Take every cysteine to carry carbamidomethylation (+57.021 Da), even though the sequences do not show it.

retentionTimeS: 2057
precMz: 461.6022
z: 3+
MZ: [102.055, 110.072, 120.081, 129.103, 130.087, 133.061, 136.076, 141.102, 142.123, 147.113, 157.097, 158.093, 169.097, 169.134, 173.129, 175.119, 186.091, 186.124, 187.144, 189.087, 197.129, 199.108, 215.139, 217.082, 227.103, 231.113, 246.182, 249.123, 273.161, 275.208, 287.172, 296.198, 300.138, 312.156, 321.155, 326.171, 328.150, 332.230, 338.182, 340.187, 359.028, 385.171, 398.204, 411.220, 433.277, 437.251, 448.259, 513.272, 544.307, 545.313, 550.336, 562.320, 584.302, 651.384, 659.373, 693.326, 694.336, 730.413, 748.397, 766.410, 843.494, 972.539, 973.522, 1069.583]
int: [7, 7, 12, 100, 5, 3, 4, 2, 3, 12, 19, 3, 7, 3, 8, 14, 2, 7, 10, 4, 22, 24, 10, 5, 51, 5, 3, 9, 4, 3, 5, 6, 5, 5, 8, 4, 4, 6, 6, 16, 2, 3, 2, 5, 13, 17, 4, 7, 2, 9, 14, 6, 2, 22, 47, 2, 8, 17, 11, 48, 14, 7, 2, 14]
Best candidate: ITVPEIAPETGKK 0.99
PTMs: none
Calculated mass: 1381.7817 Da
Matched intensity: 47%
Cleavages seen: 11 of 12
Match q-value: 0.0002
Measured neutral mass: 1381.785 Da
Peak assignments:
102.055  imm(E)
129.103  y1-H2O
130.087  y1-NH3
147.113  y1
187.144  a2
197.129  b2-H2O
215.139  b2
275.208  y2
287.172  int TGK
296.198  b3-H2O
326.171  int VPE
328.150  int PET
332.230  y3
340.187  int PEI
385.171  int PETG
433.277  y4
544.307  y5-H2O
562.320  y5
659.373  y6
730.413  y7
843.494  y8
972.539  y9
1069.583  y10

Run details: Recorded for this sample: organism: Treponema pedis; material: cell pellet. Peptides were generated by digestion with trypsin. Instrument used: Q Exactive.